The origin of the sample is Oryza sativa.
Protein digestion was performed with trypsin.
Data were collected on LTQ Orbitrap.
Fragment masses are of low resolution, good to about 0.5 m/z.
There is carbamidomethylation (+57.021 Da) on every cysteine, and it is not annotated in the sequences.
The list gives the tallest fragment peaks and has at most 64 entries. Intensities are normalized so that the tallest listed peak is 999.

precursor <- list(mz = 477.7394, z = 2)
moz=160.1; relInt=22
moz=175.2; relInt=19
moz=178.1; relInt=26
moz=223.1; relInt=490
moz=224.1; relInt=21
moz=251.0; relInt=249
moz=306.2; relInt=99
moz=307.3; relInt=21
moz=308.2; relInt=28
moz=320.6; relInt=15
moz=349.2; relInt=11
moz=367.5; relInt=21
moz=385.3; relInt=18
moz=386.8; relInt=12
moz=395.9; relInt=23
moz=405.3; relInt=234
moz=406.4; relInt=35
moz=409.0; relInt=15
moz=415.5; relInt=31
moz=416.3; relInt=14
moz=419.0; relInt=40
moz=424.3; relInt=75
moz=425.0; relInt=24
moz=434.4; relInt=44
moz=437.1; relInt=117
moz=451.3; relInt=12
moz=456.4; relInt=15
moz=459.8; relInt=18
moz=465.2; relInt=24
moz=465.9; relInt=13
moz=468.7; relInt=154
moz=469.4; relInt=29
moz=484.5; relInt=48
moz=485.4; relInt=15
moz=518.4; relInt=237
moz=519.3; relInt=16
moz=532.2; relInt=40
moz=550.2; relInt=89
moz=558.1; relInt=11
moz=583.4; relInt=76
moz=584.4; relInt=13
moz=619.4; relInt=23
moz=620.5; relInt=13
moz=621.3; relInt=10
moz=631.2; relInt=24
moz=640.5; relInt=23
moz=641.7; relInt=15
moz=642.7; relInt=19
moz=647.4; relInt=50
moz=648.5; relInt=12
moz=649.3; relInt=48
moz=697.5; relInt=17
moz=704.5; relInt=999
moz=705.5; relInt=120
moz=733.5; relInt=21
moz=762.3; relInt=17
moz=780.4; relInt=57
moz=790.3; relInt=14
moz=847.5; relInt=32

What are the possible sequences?
SYGEIVMR - very strong

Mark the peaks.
[(306.2, "y2 +MR"), (405.3, "y3 +V"), (518.4, "y4 +I"), (647.4, "y5 +E"), (704.5, "y6 +G"), (434.4, "y7(2+) +Y"), (251.0, "b2 +SY"), (308.2, "b3 +G"), (437.1, "b4 +E"), (550.2, "b5 +I"), (649.3, "b6 +V"), (780.4, "b7 +M"), (532.2, "b5-H2O"), (631.2, "b6-H2O"), (223.1, "a2"), (468.7, "p-H2O(2+)"), (406.4, "y3 13C"), (519.3, "y4 13C"), (648.5, "y5 13C"), (705.5, "y6 13C")]

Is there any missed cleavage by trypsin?
Zero.